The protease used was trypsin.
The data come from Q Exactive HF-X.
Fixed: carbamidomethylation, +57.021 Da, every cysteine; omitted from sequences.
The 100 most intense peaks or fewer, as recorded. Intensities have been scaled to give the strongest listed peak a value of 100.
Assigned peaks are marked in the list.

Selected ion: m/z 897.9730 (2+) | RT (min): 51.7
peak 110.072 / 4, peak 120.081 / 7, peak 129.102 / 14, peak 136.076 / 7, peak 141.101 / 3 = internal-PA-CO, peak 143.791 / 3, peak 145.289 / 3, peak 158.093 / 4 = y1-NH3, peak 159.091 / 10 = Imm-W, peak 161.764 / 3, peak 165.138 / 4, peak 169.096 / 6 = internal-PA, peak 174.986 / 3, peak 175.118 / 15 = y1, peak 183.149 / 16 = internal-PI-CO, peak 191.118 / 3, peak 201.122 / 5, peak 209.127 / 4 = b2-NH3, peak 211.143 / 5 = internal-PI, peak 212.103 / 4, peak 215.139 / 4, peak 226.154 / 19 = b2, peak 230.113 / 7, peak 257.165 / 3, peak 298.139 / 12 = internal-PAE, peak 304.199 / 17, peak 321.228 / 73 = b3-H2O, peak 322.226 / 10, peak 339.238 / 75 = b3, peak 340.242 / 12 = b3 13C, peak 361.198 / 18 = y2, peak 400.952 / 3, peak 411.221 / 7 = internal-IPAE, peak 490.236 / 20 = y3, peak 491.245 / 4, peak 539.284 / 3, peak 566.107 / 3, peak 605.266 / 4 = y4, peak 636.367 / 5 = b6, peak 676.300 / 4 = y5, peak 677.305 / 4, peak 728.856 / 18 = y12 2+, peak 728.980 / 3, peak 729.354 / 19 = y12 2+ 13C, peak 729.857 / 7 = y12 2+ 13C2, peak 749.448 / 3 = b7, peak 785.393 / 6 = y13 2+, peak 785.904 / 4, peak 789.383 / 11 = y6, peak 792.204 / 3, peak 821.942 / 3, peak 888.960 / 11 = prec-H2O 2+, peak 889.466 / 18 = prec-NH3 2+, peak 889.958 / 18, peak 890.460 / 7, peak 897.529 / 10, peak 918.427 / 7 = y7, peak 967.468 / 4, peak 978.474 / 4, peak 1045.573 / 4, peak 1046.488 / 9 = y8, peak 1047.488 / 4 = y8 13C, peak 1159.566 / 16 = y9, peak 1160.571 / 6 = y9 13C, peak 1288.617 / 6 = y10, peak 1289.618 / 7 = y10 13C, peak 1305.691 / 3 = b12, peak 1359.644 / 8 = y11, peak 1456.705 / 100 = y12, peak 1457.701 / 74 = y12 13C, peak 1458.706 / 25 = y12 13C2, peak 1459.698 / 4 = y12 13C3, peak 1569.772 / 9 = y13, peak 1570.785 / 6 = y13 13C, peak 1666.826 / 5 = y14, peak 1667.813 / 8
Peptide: KPIPAELQELADEWR (secure)
Error: +0.1 ppm
Residues the ladder does not order: none